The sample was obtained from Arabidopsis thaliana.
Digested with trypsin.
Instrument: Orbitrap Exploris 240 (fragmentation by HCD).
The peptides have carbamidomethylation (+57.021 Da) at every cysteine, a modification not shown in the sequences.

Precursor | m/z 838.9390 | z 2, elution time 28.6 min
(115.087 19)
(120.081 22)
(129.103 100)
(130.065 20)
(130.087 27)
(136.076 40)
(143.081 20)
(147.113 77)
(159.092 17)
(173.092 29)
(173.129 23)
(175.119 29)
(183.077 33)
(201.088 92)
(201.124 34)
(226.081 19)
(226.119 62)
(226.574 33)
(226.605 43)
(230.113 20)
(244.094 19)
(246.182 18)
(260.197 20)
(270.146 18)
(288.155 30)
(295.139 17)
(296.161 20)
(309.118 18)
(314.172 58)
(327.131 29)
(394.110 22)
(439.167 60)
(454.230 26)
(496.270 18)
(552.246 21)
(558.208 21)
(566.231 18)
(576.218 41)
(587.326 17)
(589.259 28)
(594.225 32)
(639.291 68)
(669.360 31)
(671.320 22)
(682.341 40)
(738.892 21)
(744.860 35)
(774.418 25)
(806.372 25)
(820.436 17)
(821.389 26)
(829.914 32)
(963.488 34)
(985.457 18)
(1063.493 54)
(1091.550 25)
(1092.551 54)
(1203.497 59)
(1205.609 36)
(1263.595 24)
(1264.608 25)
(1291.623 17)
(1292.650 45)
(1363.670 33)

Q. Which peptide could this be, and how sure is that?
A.
- EALASLESQ[Deamidated]KEETIK | 90%

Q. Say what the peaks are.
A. 147.113: y(1), 260.197: y(2), 963.488: y(8), 1092.551: y(9), 1205.609: y(10), 1292.650: y(11), 1363.670: y(12), 682.341: y(12)²⁺, 738.892: y(13)²⁺, 774.418: y(14)²⁺, 201.088: b(2), 314.172: b(3), 129.103: y(1)-H2O, 130.087: y(1)-NH3, 183.077: b(2)-H2O, 296.161: b(3)-H2O, 454.230: b(5)-H2O, 173.092: a(2), 829.914: precursor-H2O²⁺

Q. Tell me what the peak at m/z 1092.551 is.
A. That's y(9) at m/z 1092.551, in other words the last 9 residues (ESQKEETIK), charge 1+.

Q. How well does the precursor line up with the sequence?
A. The calculated value is m/z 838.9331, and the resulting error is +7.1 ppm.